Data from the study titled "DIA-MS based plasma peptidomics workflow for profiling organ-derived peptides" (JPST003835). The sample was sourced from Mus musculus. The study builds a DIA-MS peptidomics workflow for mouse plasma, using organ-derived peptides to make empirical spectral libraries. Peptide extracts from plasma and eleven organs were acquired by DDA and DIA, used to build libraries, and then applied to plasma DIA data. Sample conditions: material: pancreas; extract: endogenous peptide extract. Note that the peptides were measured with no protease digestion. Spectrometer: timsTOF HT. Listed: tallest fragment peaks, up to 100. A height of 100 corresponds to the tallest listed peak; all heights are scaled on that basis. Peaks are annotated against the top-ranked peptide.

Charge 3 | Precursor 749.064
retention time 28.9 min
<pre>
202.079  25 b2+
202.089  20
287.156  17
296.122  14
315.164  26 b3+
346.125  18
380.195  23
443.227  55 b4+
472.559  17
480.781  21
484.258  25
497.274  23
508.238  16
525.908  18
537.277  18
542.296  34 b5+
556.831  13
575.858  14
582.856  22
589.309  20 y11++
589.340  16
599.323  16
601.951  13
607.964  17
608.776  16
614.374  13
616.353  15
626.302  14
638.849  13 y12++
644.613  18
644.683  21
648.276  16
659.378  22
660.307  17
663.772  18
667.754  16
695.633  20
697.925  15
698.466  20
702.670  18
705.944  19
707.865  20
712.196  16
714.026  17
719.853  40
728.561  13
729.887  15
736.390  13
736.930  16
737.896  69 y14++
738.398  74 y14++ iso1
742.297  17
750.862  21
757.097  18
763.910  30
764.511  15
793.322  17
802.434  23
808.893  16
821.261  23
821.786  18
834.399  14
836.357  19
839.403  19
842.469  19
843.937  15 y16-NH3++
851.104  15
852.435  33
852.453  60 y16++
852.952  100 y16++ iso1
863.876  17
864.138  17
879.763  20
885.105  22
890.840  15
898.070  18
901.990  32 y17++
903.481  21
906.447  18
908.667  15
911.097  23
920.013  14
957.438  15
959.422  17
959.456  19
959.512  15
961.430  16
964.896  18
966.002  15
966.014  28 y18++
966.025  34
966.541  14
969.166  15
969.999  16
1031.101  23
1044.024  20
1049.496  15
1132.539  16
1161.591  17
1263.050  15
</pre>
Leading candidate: SNLQVTQPTVGMNFKTPRGAV
Probability: 0.90
PTMs: none
Calculated mass: 2244.1685 Da
Explained intensity: 26%
Bonds covered: 7 of 20
Source protein: Small ribosomal subunit protein eS17 (Rps17, P63276)
Position in protein: 115-135
Observed mass: 2244.170 Da
Stretches of unproven order: S1-N2, T6-Q7, P8-T9, G11-V21